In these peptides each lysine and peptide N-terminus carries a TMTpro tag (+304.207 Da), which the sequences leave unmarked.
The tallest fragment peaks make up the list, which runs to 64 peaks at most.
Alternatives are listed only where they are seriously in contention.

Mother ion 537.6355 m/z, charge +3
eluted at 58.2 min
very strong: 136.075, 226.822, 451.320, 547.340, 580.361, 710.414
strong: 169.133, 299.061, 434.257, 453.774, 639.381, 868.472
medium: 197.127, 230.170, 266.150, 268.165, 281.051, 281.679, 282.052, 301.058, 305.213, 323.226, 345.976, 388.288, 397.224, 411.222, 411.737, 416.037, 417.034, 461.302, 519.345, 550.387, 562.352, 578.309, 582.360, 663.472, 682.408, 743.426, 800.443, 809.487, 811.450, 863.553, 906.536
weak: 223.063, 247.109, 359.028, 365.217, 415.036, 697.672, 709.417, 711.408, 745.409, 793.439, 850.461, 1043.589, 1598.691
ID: Q(deam)LYTGYEK 99%
Formula: C62[13C]14H117N11[15N]4O22 | Theoretical neutral mass: 1609.8849 Da | Matched intensity: 50% | Stretches of unproven order: Y3-T4
Ions assigned:
imm. Y	136.075
y2-H2O++	281.679
whole tag	305.213
b1	434.257
y1	451.320
a2	519.345
b2	547.340
y2-H2O	562.352
y2	580.361
a3	682.408
y3	743.426
b4-H2O	793.439
y4	800.443
b4	811.450
b5-H2O	850.461
b5	868.472

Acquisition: The protease here was trypsin. MS/MS acquired on Orbitrap Fusion Lumos.